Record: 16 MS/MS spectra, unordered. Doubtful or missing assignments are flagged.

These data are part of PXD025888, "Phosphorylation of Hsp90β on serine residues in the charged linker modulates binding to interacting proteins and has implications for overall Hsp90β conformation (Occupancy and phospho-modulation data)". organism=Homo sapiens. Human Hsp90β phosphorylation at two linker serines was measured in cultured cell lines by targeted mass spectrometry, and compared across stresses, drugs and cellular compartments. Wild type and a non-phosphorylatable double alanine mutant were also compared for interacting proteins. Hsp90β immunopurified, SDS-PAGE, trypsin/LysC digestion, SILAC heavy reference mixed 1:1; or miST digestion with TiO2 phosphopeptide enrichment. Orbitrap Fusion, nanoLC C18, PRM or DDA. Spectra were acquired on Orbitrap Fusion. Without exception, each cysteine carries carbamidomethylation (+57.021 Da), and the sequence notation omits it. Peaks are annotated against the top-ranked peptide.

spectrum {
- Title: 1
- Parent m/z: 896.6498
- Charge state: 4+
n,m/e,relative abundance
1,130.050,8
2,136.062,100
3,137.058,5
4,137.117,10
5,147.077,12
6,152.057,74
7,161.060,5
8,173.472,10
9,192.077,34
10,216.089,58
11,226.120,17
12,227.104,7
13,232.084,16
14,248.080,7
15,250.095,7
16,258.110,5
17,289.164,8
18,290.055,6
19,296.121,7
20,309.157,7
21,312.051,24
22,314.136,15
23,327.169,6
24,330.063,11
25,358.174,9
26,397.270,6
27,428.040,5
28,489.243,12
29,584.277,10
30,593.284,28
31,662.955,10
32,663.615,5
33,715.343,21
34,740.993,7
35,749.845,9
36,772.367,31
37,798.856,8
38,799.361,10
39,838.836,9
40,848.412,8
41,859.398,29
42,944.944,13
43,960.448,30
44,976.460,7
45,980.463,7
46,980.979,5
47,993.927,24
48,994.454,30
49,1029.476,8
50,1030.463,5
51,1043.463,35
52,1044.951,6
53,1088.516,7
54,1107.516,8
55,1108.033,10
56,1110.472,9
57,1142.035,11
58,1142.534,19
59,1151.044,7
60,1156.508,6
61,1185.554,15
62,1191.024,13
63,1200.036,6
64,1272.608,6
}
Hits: no reliable match

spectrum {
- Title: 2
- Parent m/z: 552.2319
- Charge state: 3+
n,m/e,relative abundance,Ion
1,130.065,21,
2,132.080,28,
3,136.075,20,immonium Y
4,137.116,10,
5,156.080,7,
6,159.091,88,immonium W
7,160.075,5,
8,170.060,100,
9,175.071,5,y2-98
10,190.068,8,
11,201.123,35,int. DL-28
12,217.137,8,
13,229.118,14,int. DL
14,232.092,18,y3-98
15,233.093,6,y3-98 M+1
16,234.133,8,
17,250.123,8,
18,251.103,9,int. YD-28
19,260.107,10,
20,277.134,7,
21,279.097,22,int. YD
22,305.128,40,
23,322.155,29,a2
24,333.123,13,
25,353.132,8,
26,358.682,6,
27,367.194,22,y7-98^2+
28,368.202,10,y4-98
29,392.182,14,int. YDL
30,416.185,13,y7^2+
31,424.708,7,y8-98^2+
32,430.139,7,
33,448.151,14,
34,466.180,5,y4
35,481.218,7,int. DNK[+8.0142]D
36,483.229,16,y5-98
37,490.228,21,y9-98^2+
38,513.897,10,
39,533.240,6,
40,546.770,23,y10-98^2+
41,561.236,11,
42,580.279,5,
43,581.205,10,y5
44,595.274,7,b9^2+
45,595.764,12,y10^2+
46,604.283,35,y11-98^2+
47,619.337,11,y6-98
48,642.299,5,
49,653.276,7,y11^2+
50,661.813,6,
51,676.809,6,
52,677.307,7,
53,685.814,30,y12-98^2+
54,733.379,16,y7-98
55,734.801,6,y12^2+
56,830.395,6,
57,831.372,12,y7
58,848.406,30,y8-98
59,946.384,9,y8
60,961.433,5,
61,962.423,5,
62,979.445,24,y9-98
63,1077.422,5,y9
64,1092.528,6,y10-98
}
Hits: {"WYDLMDNK[+8.0142]DK[+8.0142]GS[+79.9663]S": "65%", "WYDLMDNK[+8.0142]DK[+8.0142]GSS[+79.9663]": "30%"}
The peaks do not settle the modification site.

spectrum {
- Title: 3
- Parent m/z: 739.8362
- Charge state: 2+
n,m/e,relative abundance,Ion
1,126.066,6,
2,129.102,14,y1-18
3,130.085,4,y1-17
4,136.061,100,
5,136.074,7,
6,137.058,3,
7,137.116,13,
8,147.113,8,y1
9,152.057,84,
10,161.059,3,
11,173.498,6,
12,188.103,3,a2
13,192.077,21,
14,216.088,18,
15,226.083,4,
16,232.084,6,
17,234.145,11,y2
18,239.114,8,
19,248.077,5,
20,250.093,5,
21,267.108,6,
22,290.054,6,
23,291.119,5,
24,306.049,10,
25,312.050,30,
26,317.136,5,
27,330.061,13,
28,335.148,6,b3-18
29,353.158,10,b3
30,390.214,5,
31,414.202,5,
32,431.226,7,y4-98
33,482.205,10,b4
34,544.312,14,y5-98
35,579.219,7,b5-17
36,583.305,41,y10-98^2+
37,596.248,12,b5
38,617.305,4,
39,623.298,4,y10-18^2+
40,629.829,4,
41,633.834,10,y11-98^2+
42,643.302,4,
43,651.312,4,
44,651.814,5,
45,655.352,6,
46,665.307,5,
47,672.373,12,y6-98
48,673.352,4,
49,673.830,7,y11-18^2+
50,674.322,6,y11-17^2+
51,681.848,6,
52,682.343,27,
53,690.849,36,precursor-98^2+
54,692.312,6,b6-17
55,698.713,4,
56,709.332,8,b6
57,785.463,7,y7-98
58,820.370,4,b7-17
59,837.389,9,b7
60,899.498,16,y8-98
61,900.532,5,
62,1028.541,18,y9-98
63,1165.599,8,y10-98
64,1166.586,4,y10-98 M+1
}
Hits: {"NTHENIQLS[+79.9663]QSK": "99%"}
PTMs: phosphorylation on S9; Order not fixed by the main ion series: N1-H3, L8-Q10

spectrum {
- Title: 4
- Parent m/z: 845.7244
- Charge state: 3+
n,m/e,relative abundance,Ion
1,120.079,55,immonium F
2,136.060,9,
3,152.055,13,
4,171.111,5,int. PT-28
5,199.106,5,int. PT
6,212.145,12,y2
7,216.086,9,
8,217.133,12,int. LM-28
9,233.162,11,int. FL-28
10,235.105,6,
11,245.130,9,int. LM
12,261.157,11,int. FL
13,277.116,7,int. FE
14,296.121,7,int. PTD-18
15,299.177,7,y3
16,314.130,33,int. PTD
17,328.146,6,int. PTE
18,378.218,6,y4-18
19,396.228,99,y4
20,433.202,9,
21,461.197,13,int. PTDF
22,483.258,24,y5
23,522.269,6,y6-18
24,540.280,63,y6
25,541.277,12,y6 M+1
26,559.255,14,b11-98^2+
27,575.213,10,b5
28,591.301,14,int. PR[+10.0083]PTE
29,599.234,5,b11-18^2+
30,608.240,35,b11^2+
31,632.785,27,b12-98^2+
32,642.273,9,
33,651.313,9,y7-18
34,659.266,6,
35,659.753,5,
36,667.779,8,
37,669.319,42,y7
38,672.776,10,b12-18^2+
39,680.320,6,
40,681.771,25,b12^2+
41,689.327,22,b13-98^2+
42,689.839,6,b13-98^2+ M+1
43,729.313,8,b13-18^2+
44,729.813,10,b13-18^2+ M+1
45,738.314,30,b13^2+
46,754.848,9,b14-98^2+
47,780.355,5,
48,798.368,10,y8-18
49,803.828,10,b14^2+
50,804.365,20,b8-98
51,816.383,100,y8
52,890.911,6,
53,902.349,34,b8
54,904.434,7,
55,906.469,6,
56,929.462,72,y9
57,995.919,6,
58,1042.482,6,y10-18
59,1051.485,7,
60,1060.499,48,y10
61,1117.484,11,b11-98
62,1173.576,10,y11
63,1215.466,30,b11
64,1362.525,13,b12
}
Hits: {"SGS[+79.9663]PR[+10.0083]PTEPTDFLMLFEGSPSGK[+8.0142]": "75%", "S[+79.9663]GSPR[+10.0083]PTEPTDFLMLFEGSPSGK[+8.0142]": "20%"}
The peaks do not settle the modification site.

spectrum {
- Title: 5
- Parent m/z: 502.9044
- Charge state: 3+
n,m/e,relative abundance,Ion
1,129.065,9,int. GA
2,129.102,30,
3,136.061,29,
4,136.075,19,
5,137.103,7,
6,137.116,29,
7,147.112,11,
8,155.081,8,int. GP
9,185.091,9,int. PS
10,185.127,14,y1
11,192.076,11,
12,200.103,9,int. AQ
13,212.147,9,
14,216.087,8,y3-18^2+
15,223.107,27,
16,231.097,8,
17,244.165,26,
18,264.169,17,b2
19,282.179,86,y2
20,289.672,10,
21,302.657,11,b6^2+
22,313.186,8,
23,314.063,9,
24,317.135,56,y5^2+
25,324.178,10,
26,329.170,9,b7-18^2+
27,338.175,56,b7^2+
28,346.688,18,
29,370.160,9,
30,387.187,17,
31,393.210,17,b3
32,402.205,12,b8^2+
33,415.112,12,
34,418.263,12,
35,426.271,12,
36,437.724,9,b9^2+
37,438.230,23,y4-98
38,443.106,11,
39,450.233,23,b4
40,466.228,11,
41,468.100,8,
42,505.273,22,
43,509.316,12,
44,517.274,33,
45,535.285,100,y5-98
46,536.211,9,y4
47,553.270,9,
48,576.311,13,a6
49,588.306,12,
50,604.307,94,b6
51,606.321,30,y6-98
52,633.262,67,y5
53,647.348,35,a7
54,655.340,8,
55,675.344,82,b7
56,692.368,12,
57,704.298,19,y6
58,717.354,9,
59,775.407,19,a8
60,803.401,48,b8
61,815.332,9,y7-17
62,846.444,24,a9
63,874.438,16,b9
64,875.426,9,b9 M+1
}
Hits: {"R[+10.0083]PEGPGAQAPSS[+79.9663]PR[+10.0083]": "95%", "R[+10.0083]PEGPGAQAPS[+79.9663]SPR[+10.0083]": "5%"}
The peaks do not settle the modification site.
PTMs: a heavy SILAC label on R1, phosphorylation on S12 and a heavy SILAC label on R14; Order not fixed by the main ion series: R1-P2, P5-G6, S11-S12

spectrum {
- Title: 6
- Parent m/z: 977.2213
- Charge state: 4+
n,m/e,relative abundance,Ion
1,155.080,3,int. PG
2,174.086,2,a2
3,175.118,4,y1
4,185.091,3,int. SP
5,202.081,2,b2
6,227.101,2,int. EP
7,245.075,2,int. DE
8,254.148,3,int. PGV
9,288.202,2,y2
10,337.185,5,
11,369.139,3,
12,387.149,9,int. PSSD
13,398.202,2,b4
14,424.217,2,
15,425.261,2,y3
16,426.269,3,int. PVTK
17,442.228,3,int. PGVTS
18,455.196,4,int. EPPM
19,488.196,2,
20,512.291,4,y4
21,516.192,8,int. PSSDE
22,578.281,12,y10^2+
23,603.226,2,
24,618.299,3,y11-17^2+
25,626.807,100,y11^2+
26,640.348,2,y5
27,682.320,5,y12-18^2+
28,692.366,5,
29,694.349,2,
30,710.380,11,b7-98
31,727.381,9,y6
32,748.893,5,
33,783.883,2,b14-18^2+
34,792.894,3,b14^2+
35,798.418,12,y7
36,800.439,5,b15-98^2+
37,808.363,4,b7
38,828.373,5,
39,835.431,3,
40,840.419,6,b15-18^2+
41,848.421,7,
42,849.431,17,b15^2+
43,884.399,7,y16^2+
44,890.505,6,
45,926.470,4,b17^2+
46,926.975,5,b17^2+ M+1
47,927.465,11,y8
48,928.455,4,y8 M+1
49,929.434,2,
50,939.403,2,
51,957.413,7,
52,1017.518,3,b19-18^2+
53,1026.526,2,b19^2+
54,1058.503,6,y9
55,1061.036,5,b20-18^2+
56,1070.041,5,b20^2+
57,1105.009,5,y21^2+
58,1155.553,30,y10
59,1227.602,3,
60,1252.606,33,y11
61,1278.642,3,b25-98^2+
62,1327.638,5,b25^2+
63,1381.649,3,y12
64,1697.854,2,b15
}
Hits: {"NSPVTKT[+79.9663]PPRDLPTIPGVTSPSSDEPPMEASQSHLR": "60%", "NSPVT[+79.9663]KTPPRDLPTIPGVTSPSSDEPPMEASQSHLR": "25%", "NS[+79.9663]PVTKTPPRDLPTIPGVTSPSSDEPPMEASQSHLR": "10%"}
The peaks do not settle the modification site.

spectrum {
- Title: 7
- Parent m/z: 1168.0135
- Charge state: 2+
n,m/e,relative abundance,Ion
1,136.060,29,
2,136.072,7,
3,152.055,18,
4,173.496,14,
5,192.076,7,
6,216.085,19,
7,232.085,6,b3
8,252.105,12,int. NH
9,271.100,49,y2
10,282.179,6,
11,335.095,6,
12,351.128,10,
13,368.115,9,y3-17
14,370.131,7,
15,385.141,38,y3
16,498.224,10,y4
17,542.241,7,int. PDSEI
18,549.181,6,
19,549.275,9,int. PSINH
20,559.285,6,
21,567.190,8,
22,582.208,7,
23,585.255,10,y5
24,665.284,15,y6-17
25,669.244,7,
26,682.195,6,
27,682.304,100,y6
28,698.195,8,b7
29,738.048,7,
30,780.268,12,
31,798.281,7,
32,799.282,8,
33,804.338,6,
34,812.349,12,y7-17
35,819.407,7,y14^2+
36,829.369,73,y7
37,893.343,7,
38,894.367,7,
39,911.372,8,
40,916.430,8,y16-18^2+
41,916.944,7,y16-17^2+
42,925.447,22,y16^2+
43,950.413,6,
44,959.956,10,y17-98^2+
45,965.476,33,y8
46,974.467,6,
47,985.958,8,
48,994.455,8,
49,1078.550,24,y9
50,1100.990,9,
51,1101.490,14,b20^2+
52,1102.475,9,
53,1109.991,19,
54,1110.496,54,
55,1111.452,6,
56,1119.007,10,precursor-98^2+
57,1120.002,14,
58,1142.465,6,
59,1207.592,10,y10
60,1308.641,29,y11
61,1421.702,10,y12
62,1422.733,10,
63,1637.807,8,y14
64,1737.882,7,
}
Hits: {"SGSSS[+79.9663]PDSEITELK[+8.0142]FPSINHD": "85%", "SGSS[+79.9663]SPDSEITELK[+8.0142]FPSINHD": "10%"}
The peaks do not settle the modification site.
PTMs: phosphorylation on S5 and a heavy SILAC label on K14; Order not fixed by the main ion series: S1-S3, S4-S5, P6-D7, S8-E9

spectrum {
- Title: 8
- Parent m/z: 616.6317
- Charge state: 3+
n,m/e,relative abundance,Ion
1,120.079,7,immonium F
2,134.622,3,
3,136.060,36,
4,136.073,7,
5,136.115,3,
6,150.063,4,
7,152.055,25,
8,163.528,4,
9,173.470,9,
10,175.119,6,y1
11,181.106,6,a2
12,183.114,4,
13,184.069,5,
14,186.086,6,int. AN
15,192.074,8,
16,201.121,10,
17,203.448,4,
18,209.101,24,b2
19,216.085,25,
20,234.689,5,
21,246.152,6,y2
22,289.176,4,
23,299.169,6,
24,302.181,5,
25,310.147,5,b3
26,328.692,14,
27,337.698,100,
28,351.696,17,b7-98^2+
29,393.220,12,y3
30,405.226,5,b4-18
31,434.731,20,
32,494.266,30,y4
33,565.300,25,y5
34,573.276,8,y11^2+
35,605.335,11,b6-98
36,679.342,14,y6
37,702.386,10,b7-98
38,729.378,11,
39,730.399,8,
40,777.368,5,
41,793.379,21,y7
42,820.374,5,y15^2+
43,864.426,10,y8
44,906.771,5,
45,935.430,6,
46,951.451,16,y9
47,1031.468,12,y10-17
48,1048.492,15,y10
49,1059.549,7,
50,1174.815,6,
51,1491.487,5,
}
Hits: {"AHTLLS[+79.9663]PPSANNATFAR": "98%"}
PTMs: phosphorylation on S6; Order not fixed by the main ion series: A1-H2, L4-S6

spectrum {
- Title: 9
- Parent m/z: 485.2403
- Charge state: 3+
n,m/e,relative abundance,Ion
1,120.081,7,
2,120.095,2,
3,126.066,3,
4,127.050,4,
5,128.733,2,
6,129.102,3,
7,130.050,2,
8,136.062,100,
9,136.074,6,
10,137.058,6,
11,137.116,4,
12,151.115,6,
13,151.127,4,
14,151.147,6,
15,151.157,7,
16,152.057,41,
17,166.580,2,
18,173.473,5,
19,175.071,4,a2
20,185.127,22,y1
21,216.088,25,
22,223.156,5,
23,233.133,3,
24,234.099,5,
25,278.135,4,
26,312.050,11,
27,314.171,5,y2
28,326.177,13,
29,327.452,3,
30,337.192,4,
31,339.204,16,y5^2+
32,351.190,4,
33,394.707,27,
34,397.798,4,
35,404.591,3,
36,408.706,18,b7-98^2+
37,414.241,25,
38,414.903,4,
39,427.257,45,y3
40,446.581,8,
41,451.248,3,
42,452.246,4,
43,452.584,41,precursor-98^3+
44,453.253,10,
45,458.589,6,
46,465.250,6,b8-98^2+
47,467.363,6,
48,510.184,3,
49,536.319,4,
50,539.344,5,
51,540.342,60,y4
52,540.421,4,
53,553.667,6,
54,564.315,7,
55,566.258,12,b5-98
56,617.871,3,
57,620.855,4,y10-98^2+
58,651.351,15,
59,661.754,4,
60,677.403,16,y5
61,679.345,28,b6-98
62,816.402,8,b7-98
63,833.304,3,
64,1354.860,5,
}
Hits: {"DSR[+10.0083]QS[+79.9663]IHILER[+10.0083]": "80%", "DS[+79.9663]R[+10.0083]QSIHILER[+10.0083]": "20%"}
The peaks do not settle the modification site.

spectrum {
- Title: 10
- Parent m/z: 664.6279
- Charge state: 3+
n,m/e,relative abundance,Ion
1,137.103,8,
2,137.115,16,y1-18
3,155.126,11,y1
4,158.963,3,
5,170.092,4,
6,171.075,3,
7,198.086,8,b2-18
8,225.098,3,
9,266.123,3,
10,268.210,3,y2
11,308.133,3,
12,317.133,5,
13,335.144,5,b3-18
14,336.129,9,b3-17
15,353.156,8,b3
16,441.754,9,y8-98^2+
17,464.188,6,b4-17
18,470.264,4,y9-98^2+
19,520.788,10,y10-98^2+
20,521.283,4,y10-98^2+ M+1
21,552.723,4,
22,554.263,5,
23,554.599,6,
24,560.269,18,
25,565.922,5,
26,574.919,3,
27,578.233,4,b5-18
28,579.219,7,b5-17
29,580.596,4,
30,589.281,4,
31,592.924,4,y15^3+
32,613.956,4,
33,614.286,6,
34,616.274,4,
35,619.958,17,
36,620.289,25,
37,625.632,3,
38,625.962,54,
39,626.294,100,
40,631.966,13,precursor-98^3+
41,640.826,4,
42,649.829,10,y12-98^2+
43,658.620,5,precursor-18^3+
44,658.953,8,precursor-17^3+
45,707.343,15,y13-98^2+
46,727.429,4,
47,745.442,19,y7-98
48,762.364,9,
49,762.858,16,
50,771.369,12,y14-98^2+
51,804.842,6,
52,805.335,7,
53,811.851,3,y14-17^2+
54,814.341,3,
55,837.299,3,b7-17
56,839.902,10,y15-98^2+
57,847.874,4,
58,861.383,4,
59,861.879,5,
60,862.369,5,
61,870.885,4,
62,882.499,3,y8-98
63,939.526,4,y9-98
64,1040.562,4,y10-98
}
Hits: {"QSHQDEETGHGQR[+10.0083]GS[+79.9663]IK[+8.0142]": "99%"}
PTMs: a heavy SILAC label on R13, phosphorylation on S15 and a heavy SILAC label on K17; Order not fixed by the main ion series: Q1-S2, Q4-S15

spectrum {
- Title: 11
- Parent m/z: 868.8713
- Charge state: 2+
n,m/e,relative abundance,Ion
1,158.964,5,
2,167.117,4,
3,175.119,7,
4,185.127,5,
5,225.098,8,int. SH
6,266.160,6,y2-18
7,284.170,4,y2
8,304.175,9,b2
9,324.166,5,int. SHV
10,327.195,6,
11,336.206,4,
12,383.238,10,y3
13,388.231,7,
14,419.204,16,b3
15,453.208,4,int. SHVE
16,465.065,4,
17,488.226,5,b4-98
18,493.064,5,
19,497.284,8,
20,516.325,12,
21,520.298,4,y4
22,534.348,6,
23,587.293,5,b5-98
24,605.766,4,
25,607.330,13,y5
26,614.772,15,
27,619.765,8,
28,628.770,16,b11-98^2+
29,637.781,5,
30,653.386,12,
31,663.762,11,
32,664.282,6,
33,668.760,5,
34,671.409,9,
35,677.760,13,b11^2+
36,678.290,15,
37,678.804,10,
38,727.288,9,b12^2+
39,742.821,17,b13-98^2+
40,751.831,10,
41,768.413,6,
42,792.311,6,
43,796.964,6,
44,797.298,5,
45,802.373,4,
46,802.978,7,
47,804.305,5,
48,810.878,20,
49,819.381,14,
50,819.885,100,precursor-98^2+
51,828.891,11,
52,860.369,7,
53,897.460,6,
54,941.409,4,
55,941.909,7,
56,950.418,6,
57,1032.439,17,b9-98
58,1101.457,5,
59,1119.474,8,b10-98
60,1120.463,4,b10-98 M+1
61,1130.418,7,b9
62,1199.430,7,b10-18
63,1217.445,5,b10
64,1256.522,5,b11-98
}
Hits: {"R[+10.0083]HDS[+79.9663]VENSDSHVEK[+8.0142]": "90%", "R[+10.0083]HDSVENS[+79.9663]DSHVEK[+8.0142]": "10%"}
The peaks do not settle the modification site.
PTMs: a heavy SILAC label on R1, phosphorylation on S4 and a heavy SILAC label on K14; Order not fixed by the main ion series: R1-H2, S4-D9, E13-K14

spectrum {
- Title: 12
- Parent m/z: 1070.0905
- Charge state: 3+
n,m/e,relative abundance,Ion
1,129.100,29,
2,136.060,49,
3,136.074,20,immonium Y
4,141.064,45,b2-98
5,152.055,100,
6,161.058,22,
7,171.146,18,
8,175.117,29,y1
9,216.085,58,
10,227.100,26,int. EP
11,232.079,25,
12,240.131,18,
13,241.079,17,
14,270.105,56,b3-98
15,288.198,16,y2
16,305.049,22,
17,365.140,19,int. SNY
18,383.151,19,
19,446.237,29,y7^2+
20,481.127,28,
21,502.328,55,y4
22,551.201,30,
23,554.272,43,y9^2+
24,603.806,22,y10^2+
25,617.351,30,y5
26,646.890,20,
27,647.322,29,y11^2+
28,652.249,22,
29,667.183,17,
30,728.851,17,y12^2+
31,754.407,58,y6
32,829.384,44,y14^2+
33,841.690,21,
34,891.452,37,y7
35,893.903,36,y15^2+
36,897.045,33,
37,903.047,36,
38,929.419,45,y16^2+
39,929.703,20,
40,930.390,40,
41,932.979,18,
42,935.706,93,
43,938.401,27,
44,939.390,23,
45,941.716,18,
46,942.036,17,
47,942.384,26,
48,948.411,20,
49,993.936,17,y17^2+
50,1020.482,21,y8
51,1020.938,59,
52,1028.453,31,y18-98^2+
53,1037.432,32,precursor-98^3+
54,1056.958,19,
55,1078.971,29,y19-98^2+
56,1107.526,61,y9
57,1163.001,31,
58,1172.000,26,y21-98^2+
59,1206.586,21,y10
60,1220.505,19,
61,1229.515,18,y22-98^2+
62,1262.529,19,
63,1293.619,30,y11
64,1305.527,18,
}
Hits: {"GT[+79.9663]EPSTDGETS[+79.9663]EAESNYSVSEHHDTILR": "50%", "GTEPS[+79.9663]TDGETS[+79.9663]EAESNYSVSEHHDTILR": "20%", "GTEPST[+79.9663]DGETS[+79.9663]EAESNYSVSEHHDTILR": "10%", "GT[+79.9663]EPSTDGET[+79.9663]SEAESNYSVSEHHDTILR": "10%"}
The peaks do not settle the modification site.

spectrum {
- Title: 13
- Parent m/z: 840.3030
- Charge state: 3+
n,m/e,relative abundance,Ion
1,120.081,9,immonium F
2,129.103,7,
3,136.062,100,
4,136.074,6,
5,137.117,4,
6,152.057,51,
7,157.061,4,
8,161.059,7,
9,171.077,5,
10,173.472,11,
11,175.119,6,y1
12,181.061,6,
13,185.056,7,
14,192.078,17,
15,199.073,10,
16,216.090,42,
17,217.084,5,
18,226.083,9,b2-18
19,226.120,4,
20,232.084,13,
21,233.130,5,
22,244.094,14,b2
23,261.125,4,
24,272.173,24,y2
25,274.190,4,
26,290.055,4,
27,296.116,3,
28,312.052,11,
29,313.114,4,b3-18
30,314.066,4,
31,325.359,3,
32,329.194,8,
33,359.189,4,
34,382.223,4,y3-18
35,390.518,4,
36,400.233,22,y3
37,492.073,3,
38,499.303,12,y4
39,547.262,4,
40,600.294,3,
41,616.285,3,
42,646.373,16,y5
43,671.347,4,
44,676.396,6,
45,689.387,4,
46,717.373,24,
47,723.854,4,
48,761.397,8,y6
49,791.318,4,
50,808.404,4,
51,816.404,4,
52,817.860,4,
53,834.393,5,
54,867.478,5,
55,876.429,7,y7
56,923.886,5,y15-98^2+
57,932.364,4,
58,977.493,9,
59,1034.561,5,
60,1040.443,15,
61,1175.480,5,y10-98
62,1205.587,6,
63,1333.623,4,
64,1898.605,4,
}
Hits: {"NESEDNKFS[+79.9663]DDS[+79.9663]DDDFVQPR": "70%", "NES[+79.9663]EDNKFSDDS[+79.9663]DDDFVQPR": "25%", "NES[+79.9663]EDNKFS[+79.9663]DDSDDDFVQPR": "5%"}
The peaks do not settle the modification site.

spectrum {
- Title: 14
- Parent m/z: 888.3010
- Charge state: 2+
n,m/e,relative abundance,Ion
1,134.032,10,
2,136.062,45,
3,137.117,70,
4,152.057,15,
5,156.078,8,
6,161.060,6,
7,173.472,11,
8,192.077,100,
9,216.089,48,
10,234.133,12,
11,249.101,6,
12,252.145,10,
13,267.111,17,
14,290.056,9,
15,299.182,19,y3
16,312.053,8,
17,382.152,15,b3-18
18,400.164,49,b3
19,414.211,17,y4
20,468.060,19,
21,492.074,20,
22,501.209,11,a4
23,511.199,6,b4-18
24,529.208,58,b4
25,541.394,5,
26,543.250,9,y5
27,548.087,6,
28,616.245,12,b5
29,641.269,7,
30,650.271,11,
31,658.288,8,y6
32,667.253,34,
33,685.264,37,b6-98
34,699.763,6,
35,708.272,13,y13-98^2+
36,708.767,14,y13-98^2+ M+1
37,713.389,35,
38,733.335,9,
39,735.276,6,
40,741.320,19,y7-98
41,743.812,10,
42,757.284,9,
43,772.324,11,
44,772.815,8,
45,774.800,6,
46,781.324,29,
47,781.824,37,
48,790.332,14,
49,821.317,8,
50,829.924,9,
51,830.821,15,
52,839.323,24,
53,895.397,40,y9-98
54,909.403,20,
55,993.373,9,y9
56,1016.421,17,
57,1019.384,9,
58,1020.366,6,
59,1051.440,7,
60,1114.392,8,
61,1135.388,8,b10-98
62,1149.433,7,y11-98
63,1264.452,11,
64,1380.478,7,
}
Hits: {"FDHESS[+79.9663]PGT[+79.9663]DEDK[+8.0142]SG": "95%"}
PTMs: phosphorylation on S6, phosphorylation on T9 and a heavy SILAC label on K13; Order not fixed by the main ion series: F1-H3, P7-T9, K13-G15

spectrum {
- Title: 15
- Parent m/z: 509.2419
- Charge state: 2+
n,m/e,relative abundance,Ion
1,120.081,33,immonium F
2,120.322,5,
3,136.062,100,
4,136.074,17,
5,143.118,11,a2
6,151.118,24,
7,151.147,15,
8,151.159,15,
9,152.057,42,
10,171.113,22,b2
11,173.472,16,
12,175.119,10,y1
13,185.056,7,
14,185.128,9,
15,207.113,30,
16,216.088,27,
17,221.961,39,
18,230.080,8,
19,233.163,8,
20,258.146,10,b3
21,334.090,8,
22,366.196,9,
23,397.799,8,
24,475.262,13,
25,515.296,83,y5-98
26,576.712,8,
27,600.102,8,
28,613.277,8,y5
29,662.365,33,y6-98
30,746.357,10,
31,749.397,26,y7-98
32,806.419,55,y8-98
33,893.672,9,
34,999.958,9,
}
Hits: {"LGSFGS[+79.9663]ITR": "98%"}
PTMs: phosphorylation on S6; Order not fixed by the main ion series: L1-G2, G5-T8

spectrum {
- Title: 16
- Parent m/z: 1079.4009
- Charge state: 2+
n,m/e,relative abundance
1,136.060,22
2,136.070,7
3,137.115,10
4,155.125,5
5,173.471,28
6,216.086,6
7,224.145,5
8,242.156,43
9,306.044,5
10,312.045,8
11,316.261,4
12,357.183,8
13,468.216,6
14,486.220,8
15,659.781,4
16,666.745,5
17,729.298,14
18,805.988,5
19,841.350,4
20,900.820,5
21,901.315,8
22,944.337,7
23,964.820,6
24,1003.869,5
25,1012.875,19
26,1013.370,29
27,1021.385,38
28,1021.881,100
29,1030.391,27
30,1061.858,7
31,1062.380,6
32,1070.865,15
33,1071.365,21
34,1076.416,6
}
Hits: no reliable match